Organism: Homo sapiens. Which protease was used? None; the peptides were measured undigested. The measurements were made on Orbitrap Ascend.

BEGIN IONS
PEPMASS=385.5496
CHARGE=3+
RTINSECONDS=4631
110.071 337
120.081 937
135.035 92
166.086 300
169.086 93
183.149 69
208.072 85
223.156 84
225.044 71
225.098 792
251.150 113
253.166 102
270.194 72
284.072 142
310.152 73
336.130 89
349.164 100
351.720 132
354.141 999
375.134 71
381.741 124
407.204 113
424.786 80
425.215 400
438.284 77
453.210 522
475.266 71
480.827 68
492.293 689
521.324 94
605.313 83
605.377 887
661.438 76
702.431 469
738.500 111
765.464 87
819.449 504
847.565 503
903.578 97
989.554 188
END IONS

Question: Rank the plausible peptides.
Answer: SHEVPLRIGF
Probability: 99%
Not ruled out: -

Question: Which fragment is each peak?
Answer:
y_1 +F 166.086
y_4 +RIG 492.293
y_5 +L 605.377
y_6 +P 702.431
y_6²⁺ 351.720
b_2 +SH 225.098
b_3 +E 354.141
b_4 +V 453.210
b_7 +PLR 819.449
b_9 +IG 989.554
y_4-NH3 475.266
b_3-H2O 336.130
a_4 425.215
internal LR 270.194
Imm-H 110.071
Imm-F 120.081

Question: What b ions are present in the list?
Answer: b2, b3, b4, b7 and b9.

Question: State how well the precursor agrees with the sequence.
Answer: The mass error is +2.2 ppm, as the calculated m/z is 385.5487.